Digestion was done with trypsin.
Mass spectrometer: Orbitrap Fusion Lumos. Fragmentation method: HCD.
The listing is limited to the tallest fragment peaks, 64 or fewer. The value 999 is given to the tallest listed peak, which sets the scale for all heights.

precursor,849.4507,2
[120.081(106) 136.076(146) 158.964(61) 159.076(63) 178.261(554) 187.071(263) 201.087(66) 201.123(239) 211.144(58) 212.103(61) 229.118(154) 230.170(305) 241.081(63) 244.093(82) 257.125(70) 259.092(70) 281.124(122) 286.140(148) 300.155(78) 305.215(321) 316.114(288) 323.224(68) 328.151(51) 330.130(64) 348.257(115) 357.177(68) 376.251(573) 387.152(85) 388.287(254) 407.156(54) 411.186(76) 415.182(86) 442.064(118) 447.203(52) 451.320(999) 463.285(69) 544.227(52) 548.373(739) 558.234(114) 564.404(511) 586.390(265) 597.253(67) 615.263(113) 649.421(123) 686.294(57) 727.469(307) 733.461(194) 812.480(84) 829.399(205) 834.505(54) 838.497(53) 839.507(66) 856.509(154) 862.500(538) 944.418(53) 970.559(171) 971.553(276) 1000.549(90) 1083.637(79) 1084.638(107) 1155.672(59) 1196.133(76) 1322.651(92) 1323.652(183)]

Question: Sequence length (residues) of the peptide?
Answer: It has 12 residues.

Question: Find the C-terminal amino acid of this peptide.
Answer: K, that is, lysine.

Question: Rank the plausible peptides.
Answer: DLGEEALNEYLK(+304.21) (firm, 99%)

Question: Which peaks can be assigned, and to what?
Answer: imm. Y at 136.076, a2 at 201.123, b2 at 229.118, b3 at 286.140, int. LGE at 300.155, tag ion at 305.215, int. GEE at 316.114, int. EEA at 330.130, int. LNE at 357.177, int. GEEA at 387.152, int. NEY at 407.156, b4 at 415.182, y1 at 451.320, b5 at 544.227, y2 at 564.404, b6-H2O at 597.253, b6 at 615.263, y3 at 727.469, y4-H2O at 838.497, y4 at 856.509, y5 at 970.559, y6 at 1083.637

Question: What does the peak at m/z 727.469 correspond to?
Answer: m/z 727.469 is due to y3, that is, the last 3 residues (YLK), charge 1+.

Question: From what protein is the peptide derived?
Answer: Mitochondrial 10-formyltetrahydrofolate dehydrogenase (Aldh1l2, Q8K009), residues 904 to 915.

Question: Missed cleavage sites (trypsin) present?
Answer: No missed cleavages.